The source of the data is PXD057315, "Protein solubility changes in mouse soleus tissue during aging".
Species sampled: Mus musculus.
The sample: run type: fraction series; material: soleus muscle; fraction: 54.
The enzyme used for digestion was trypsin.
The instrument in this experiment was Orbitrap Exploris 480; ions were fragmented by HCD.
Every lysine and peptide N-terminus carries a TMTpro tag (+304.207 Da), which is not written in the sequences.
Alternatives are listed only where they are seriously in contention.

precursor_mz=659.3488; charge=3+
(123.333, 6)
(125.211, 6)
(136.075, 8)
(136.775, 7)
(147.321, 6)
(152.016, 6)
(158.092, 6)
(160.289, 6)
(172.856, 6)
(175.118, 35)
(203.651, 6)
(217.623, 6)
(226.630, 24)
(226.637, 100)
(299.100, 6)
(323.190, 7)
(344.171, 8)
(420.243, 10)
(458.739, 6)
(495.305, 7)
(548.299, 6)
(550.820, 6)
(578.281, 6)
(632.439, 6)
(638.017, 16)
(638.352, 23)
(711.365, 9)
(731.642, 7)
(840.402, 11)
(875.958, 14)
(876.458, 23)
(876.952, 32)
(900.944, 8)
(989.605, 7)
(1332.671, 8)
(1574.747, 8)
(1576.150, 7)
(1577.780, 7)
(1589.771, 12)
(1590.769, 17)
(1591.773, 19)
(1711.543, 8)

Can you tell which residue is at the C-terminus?
That is arginine (R).

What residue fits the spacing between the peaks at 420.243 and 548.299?
The distance between the peaks is 128.056, which fits the residue mass of glutamine (Q), 128.059.

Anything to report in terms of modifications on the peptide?
Yes, it is modified: oxidation on M5.

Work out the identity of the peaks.
175.118 is y1, 989.605 is y6, 495.305 is y6^2+, 420.243 is b1, 548.299 is b2, 711.365 is b3, 840.402 is b4, 158.092 is y1-NH3, 638.017 is precursor-CH4SO^3+, 136.075 is imm. Y, 638.352 is precursor-CH4SO^3+ 13C

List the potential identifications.
  DQYEM[Oxidation]PGKLDR (confidence 99%)

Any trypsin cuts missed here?
Cleavage did not occur after K8; the total is 1.

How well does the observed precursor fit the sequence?
From the calculated m/z, 659.3516, an error of -4.3 ppm follows.

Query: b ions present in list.
b1, b2, b3 and b4.